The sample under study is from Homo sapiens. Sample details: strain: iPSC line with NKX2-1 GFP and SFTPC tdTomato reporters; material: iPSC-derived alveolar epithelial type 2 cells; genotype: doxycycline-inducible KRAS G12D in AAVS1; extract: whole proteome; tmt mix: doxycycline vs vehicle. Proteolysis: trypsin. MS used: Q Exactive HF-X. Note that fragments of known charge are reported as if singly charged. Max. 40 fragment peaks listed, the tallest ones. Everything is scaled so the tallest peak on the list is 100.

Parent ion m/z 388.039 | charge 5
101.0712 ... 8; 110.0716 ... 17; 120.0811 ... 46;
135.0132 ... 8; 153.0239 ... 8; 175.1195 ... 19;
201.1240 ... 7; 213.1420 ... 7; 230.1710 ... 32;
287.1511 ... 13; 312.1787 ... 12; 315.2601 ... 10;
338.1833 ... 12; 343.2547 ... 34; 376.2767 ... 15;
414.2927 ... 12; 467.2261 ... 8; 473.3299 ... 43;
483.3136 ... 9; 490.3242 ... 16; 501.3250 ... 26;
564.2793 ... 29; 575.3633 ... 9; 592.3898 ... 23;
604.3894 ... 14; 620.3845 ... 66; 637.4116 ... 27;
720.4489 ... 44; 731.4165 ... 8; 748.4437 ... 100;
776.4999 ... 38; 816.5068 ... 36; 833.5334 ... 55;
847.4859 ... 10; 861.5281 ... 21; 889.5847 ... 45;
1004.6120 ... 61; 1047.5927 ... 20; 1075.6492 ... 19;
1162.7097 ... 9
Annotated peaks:
- 376.2767: y1
- 473.3299: y2
- 776.4999: y4
- 889.5847: y5
- 1004.6120: y6
- 1075.6492: y7
- 620.3845: b3
- 748.4437: b4
- 861.5281: b5
- 1047.5927: b7
- 731.4165: b4-NH3
- 592.3898: a3
- 720.4489: a4
- 833.5334: a5
- 101.0712: immonium Q
- 110.0716: immonium H
- 120.0811: immonium F
- 230.1710: cleaved tag
First choice: (+229.16)-RPHQIADLFRPK(+229.16)
Chance of being right: 0.99
Formula: C83[13C]8H148N24[15N]2O20 | Calculated mass: 1935.1572 Da | Intensity explained: 66% | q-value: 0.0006 | Protein match: Mitochondrial amidoxime-reducing component 1 (MTARC1, Q5VT66) | Protein's organism: Homo sapiens | Measured neutral mass: 1935.159 Da | Residues the ladder does not order: R1-H3, F9-R10